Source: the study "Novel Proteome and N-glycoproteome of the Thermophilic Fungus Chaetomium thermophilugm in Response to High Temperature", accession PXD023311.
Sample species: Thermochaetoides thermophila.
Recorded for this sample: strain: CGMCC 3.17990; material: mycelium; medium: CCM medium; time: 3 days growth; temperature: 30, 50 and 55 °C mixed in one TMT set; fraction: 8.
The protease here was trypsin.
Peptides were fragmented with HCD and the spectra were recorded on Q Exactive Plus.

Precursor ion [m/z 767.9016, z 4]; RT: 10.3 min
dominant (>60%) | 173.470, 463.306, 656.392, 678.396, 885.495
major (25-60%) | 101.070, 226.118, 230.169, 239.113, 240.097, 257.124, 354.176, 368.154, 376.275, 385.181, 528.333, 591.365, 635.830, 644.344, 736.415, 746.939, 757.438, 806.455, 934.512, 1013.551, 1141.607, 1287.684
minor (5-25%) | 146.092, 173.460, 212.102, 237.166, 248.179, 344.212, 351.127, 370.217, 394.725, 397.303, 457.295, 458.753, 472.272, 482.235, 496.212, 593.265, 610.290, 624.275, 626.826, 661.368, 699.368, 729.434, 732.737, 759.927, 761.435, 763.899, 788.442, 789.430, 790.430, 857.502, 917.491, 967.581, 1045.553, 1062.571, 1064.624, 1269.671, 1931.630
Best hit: [TMT6plex]-NLAQTQQQQQQQQPQQQQSQSK[TMT6plex] - 0.99
PTMs: a TMT 6/10/11-plex tag on the N-terminus and a TMT 6/10/11-plex tag on K22
Monoisotopic mass: 3067.5801 Da
Explained intensity: 68%
Bonds covered: 17 of 21
Protein match: Uncharacterized protein (CTHT_0035080, G0S6P1)
Stretches of unproven order: P14-Q15
Fragment assignments: 678.396 is y4 | 656.392 is b4 | 885.495 is b6 | 463.306 is y2 | 528.333 is b3 | 644.344 is y9++ | 257.124 is internal-QQ | 757.438 is b5 | 376.275 is y1 | 806.455 is y5 | 635.830 is y9-NH3++ | 1013.551 is b7 | 1141.607 is b8 | 1287.684 is y9 | 226.118 is internal-QP | 385.181 is internal-QQQ | 934.512 is y6 | 101.070 is immonium Q | 591.365 is y3 | 354.176 is internal-QQP | 230.169 is cleaved tag | 457.295 is b2 | 1269.671 is b9 | 482.235 is internal-QQQP | 1062.571 is y7 | 458.753 is y6-H2O++ | 699.368 is y10-H2O++ | 344.212 is b1 | 788.442 is y5-H2O | 661.368 is y4-NH3 | 917.491 is y6-NH3 | 789.430 is y5-NH3 | 1045.553 is y7-NH3 | 610.290 is internal-PQQQQ | 394.725 is y5-H2O++ | 857.502 is a6